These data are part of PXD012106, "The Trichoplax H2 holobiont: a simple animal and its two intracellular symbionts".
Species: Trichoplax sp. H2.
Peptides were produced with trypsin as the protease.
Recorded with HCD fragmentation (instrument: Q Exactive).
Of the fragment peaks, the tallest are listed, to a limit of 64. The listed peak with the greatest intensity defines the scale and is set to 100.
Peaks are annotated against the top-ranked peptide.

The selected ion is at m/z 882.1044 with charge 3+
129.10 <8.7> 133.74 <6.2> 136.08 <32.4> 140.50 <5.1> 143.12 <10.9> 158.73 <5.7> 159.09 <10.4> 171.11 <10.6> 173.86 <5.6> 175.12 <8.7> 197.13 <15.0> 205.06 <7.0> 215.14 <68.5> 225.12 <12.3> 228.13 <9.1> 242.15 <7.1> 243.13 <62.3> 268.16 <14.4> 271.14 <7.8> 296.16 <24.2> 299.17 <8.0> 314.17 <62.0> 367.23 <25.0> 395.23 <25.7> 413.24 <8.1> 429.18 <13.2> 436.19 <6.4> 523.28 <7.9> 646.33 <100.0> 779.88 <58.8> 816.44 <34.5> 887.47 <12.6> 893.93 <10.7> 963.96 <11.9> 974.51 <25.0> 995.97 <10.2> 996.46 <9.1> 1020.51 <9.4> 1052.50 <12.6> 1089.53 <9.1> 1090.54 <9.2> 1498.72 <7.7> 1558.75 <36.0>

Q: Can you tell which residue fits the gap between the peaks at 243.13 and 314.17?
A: The separation is 71.04, consistent with alanine (A) at residue mass 71.04.

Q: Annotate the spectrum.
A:
175.12  y_1 +R
436.19  y_3 +TC(+57.02)
646.33  y_5 +PL
816.44  y_7 +GL
887.47  y_8 +A
974.51  y_9 +S
1089.53  y_10 +D
1558.75  y_14
779.88  y_14(2+)
893.93  y_16(2+) +LD
995.97  y_18(2+) +GM(+15.99)
1052.50  y_19(2+) +L
243.13  b_2 +EL
314.17  b_3 +A
413.24  b_4 +V
963.96  y_18-CH4SO(2+)
1020.51  y_19-CH4SO(2+)
225.12  b_2-H2O
296.16  b_3-H2O
395.23  b_4-H2O
523.28  b_5-H2O
215.14  a_2
143.12  int(AV-CO)
171.11  int(AV)
205.06  int(GM(+15.99))
228.13  int(VQ)
242.15  int(QL)
268.16  int(GLP)
299.17  int(AVQ)
1090.54  y_10 13C

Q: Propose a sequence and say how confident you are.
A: ELAVQLGM(+15.99)LDPDEKDSAGLPLTC(+57.02)R
Posterior probability: 99%

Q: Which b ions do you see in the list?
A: b2, b3 and b4.